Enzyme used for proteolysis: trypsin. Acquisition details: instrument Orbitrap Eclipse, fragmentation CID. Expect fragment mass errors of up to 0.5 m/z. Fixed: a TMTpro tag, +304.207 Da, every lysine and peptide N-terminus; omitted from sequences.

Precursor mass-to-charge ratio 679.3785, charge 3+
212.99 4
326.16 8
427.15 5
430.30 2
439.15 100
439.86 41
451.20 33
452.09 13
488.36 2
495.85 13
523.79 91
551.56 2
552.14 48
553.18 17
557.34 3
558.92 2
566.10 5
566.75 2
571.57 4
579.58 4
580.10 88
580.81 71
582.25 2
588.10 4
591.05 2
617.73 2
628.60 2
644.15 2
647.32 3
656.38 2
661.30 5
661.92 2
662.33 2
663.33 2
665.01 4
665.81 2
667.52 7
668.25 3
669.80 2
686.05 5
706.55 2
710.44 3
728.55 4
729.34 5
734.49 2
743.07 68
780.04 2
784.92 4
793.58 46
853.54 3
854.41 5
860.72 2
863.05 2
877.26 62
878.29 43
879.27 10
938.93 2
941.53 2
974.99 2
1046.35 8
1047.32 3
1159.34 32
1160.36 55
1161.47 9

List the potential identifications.
AQNNENALPDITK, very high

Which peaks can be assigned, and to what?
y5(2+) 439.15 | y1 451.20 | y1 13C 452.09 | y6(2+) 495.85 | b7(2+) 523.79 | y2 552.14 | y2 13C 553.18 | b8(2+) 580.10 | y8(2+) 588.10 | y3-H2O 647.32 | b11(2+) 743.07 | b12(2+) 793.58 | y5 877.26 | y5 13C 878.29 | b7 1046.35 | b7 13C 1047.32 | b8 1159.34

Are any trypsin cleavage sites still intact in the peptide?
Missed sites: 0.